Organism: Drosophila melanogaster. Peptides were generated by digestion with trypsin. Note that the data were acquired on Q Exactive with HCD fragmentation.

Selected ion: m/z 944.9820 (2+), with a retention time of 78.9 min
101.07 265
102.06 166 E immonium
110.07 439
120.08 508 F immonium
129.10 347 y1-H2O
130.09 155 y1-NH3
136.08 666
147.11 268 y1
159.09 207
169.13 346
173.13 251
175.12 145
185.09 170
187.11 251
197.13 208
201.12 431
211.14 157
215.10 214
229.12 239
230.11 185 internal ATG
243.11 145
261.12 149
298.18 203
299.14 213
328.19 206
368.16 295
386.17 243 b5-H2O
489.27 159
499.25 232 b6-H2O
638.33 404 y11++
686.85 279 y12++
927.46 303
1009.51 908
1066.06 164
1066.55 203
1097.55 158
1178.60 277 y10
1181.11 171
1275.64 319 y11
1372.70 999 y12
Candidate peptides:
1) SSATGLPPPLTFLTDDEK - 60%
Neutral mass: 1887.949 Da